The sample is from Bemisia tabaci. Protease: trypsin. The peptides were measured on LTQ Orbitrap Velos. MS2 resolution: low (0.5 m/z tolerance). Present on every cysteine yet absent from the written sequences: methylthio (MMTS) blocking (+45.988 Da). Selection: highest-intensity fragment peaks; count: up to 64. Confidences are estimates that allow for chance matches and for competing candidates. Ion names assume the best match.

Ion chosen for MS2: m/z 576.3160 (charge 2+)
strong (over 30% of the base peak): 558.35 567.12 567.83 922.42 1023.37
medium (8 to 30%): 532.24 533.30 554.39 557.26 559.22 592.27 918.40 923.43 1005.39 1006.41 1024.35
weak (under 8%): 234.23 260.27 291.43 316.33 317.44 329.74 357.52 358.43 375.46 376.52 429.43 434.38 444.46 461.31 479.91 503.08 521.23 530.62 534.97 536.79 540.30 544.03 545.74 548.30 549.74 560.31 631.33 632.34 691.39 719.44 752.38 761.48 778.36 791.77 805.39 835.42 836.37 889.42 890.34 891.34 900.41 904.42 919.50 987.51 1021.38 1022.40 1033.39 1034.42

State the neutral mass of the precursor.
Applying (m/z − 1.00728) × 2 yields 1150.617 Da.

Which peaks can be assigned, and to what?
y2 +SK = 234.23, y5 +SSL = 521.23, y6 +A = 592.27, y7 +V = 691.39, y8 +S = 778.36, y9 +G = 835.42, y10 +S = 922.42, y11 +T = 1023.37, b5 = 461.31, b7 +VA = 631.33, b9 +SS = 805.39, b10 +L = 918.40, b11 +S = 1005.39, y10-H2O = 904.42, b10-H2O = 900.41, b11-H2O = 987.51, a6 = 532.24, precursor-H2O 2+ = 567.12, y9 isotope = 836.37, b10 isotope = 919.50, y10 isotope = 923.43, y11 isotope = 1024.35

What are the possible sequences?
KTSGSVASSLSK, probability 0.99